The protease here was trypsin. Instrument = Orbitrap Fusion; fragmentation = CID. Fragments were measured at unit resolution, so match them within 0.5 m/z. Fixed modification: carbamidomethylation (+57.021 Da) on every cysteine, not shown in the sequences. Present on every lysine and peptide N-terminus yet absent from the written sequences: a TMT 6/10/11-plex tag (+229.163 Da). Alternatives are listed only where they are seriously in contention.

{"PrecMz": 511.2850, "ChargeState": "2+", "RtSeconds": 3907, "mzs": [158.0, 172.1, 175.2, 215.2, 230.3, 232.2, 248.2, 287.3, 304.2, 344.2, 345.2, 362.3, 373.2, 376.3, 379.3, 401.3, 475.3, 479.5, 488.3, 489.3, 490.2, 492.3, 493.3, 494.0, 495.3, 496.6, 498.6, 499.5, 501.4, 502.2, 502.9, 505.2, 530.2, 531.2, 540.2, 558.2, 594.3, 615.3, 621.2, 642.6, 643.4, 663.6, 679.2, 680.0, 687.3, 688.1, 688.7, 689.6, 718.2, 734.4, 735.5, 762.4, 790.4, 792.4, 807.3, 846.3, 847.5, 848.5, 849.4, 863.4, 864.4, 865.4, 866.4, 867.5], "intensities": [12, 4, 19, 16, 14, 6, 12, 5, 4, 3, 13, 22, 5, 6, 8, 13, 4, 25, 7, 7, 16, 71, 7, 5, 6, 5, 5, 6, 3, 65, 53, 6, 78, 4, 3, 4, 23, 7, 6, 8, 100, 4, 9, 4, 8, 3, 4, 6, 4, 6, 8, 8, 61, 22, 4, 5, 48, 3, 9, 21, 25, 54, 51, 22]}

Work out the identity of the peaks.
175.2 y_1 +R
232.2 y_2 +G
379.3 y_3 +F
492.3 y_4 +L
735.5 y_6 +NE
287.3 b_1 +G
401.3 b_2 +N
530.2 b_3 +E
643.4 b_4 +L
790.4 b_5 +F
847.5 b_6 +G
158.0 y_1-NH3
215.2 y_2-NH3
362.3 y_3-NH3
475.3 y_4-NH3
373.2 a_2
615.3 a_4
762.4 a_5
493.3 y_4 13C
531.2 b_3 13C
848.5 b_6 13C

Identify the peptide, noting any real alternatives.
GNELFGR [confident]

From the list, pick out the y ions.
y1, y2, y3, y4 and y6.

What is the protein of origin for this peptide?
TPR-like protein (PAPYR_1346, A0ABQ8USR8), residues 50 to 56.